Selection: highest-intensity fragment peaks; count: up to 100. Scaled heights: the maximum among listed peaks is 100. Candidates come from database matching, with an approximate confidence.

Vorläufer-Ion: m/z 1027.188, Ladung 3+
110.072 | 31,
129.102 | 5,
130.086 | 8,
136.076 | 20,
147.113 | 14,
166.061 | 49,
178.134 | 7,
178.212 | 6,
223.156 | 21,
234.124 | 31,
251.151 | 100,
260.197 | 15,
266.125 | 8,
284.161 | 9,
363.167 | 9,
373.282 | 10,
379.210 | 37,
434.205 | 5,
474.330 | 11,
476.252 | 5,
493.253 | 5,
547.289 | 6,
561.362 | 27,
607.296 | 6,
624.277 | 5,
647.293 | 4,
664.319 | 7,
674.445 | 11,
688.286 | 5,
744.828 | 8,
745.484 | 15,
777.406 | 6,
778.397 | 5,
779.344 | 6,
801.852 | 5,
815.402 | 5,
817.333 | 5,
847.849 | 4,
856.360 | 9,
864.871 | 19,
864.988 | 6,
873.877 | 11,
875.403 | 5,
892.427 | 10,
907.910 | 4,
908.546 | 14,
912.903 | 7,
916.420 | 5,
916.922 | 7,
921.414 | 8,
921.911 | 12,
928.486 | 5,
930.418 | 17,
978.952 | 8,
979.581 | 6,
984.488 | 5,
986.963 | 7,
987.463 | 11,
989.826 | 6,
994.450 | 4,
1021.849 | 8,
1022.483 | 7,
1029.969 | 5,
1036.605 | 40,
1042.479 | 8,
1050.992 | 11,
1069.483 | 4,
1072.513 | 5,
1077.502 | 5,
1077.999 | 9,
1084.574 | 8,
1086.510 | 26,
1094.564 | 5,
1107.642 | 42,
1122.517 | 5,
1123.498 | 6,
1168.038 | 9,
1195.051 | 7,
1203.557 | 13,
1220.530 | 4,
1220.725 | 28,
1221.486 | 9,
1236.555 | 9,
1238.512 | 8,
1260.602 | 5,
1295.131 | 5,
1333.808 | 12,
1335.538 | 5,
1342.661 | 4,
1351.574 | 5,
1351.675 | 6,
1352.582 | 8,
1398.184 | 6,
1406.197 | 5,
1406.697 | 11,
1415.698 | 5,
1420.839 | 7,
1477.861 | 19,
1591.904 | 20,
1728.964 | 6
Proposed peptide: IHQNNGLDTENN(deam)HNGSLLAGAYAISTLIK
ID confidence: 65%
Alternative assignments: IHQNNGLDTEN(deam)NHNGSLLAGAYAISTLIK (30%)
Localization is not certain.
Observed mass: 3078.542 Da
Ions assigned (first sequence):
- immonium H, 110.07
- y1-H2O, 129.10
- y1-NH3, 130.09
- immonium Y, 136.08
- y1, 147.11
- a2, 223.16
- b2, 251.15
- y2, 260.20
- int(HQ), 266.13
- int(AGAY), 363.17
- y3, 373.28
- b3, 379.21
- y4, 474.33
- b4, 493.25
- y5, 561.36
- b5, 607.30
- b6-NH3, 647.29
- b6, 664.32
- y6, 674.45
- b13 2+, 744.83
- y7, 745.48
- b7, 777.41
- b7 13C, 778.40
- b14 2+, 801.85
- b16-H2O 2+, 864.87
- y17 2+, 864.99
- b16 2+, 873.88
- b8-NH3, 875.40
- b8, 892.43
- y8, 908.55
- b17-H2O 2+, 921.41
- b17-NH3 2+, 921.91
- b17 2+, 930.42
- y9, 979.58
- b18 2+, 986.96
- b18 2+ 13C, 987.46
- b19 2+, 1022.48
- y10, 1036.61
- b20-NH3 2+, 1042.48
- b20 2+, 1050.99
- b21-H2O 2+, 1077.50
- b21-NH3 2+, 1078.00
- b21 2+, 1086.51
- y21 2+, 1094.56
- y11, 1107.64
- b10, 1122.52
- b22 2+, 1168.04
- b23-NH3 2+, 1195.05
- b23 2+, 1203.56
- y12, 1220.73
- b11, 1236.56
- y13, 1333.81
- y26-NH3 2+, 1342.66
- y27-H2O 2+, 1406.20
- y27-NH3 2+, 1406.70
- y14, 1420.84
- y15, 1477.86
- y16, 1591.90
- y17, 1728.96

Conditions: The sample analysed here came from Borreliella burgdorferi. Sample details: run type: fraction series; strain: B31-5A4; extract: total proteome, high pH reversed-phase fractionation; fraction: fraction 8.